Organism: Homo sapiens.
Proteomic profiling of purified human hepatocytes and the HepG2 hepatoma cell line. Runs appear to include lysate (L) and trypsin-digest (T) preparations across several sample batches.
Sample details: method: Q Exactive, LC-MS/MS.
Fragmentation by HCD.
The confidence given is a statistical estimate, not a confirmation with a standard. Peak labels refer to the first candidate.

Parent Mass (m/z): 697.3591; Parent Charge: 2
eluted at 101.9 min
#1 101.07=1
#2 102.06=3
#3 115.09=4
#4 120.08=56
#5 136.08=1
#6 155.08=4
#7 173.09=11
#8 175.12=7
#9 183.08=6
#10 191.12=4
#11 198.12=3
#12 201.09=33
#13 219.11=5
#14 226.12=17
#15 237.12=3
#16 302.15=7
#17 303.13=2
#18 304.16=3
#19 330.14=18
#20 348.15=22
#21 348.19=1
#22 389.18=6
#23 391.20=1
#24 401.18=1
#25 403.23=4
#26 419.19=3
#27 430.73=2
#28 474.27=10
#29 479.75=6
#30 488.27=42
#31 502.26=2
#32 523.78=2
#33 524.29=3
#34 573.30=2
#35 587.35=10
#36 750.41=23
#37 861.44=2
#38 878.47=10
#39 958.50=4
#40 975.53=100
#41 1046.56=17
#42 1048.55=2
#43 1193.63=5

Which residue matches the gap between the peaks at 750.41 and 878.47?
The observed gap, 128.06, agrees with the residue mass of glutamine (Q), 128.06.

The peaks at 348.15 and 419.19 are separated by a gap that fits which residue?
Spacing 71.04 -> alanine (A), residue mass 71.04.

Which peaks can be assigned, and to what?
- 175.12: y1
- 304.16: y2
- 403.23: y3
- 474.27: y4
- 587.35: y5
- 750.41: y6
- 878.47: y7
- 975.53: y8
- 488.27: y8 2+
- 1046.56: y9
- 523.78: y9 2+
- 1193.63: y10
- 201.09: b2
- 348.15: b3
- 419.19: b4
- 861.44: y7-NH3
- 430.73: y7-H2O 2+
- 958.50: y8-NH3
- 479.75: y8-NH3 2+
- 183.08: b2-H2O
- 330.14: b3-H2O
- 401.18: b4-H2O
- 102.06: a1
- 173.09: a2
- 391.20: a4
- 191.12: int AF-CO
- 198.12: int PQ-CO
- 219.11: int AF
- 226.12: int PQ
- 389.18: int PQY
- 502.26: int PQYL
- 573.30: int PQYLA
- 101.07: imm(Q)
- 120.08: imm(F)
- 136.08: imm(Y)
- 524.29: y9 2+ iso1

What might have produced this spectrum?
EAFAPQYLAVER [99%]

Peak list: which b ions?
b2, b3 and b4.

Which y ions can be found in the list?
y1, y2, y3, y4, y5, y6, y7, y8, y9 and y10.

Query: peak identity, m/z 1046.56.
Identity of m/z 1046.56: y9 - the last 9 residues (APQYLAVER), charge 1+.

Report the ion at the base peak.
The ion observed at m/z 975.53 is y8. It represents the last 8 residues (PQYLAVER), charge 1+.